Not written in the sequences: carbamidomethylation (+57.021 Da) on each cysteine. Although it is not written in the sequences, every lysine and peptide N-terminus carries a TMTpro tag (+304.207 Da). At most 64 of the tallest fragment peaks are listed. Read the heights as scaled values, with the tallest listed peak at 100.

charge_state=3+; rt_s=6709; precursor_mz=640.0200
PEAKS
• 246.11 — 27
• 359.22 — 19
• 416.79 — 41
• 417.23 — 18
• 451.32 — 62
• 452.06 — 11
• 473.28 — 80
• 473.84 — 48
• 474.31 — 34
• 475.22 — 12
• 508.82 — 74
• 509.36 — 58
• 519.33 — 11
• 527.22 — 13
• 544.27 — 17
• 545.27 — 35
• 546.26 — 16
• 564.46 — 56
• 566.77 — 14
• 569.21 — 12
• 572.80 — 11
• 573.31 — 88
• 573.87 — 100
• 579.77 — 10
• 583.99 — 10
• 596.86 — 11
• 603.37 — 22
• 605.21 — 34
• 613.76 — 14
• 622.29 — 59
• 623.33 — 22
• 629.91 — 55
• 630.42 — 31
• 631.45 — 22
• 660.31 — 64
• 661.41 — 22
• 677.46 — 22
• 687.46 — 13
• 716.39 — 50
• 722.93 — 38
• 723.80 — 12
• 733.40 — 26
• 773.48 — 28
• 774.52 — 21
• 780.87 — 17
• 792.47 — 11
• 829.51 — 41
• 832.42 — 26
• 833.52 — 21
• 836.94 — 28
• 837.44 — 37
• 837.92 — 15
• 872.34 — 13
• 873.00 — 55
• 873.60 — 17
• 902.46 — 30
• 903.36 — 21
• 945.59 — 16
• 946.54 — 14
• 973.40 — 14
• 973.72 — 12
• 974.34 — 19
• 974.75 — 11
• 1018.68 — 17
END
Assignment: DLAEVLAELDADLAR (90%)
Modified residues: only the fixed ones
Error: +0.1 ppm
Matched intensity: 40%
Bonds covered: 10 of 14
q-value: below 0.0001
Fragment matches:
| m/z | ion |
|---|---|
| 246.11 | y2 |
| 359.22 | y3 |
| 545.27 | y5 |
| 660.31 | y6 |
| 773.48 | y7 |
| 902.46 | y8 |
| 452.06 | y8^2 |
| 973.40 | y9 |
| 544.27 | y10^2 |
| 733.40 | b4 |
| 832.42 | b5 |
| 945.59 | b6 |
| 508.82 | b7^2 |
| 573.31 | b8^2 |
| 629.91 | b9^2 |
| 687.46 | b10^2 |
| 722.93 | b11^2 |
| 780.87 | b12^2 |
| 837.44 | b13^2 |
| 564.46 | b8-H2O^2 |
| 546.26 | y5+i |
| 661.41 | y6+i |
| 903.36 | y8+i |

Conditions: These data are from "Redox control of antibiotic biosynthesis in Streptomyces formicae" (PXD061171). The biological material was derived from Streptomyces formicae. Sample conditions: material: whole-cell biomass; medium: SFM agar; time: 5 days growth. The digestion used trypsin. The instrument was Orbitrap Eclipse, and the fragmentation method was CID. Fragment masses are of low resolution, good to about 0.5 m/z.